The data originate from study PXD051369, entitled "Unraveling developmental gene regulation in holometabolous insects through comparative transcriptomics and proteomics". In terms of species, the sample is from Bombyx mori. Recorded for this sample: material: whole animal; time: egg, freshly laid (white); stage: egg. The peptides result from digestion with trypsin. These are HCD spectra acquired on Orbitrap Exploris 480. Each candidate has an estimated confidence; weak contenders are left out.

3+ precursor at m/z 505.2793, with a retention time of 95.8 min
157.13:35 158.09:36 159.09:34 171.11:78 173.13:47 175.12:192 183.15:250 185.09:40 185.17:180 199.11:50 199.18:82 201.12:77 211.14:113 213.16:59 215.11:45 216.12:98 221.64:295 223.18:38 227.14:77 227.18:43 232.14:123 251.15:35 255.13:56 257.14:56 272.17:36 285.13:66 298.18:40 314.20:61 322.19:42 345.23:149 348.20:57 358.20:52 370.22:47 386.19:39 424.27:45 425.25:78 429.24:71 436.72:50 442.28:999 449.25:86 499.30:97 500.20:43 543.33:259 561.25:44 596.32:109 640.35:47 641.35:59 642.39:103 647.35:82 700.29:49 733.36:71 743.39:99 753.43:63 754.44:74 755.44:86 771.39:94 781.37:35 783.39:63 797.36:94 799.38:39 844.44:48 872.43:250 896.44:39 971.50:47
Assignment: TPLHFFEVTPIGR
Confidence in the match: 0.99
Alternative assignments: n/a
Modifications: none; Molecular formula: C72H108N18O18; Theoretical neutral mass: 1512.8089 Da; Error: +4.7 ppm; Matched intensity: 68%; Backbone bonds with an ion: 10 of 12; Residues the ladder does not order: T1-P2, L3-H4
Ion assignments: y1-NH3 = 158.09, a2 = 171.11, internal-VT-CO = 173.13, y1 = 175.12, internal-PL-CO = 183.15, b2 = 199.11, internal-VT = 201.12, internal-PL = 211.14, y2-NH3 = 215.11, b4-H2O 2+ = 216.12, y4 2+ = 221.64, y2 = 232.14, internal-LH = 251.15, internal-HF-CO = 257.14, y5 2+ = 272.17, internal-HF = 285.13, internal-VTP = 298.18, y3 = 345.23, internal-PLH = 348.20, y4-H2O = 424.27, y4-NH3 = 425.25, b7 2+ = 436.72, y4 = 442.28, b4 = 449.25, y5 = 543.33, internal-HFFE = 561.25, b5 = 596.32, y6 = 642.39, b6 = 743.39, y7-H2O = 753.43, a7 = 844.44, b7 = 872.43, b8 = 971.50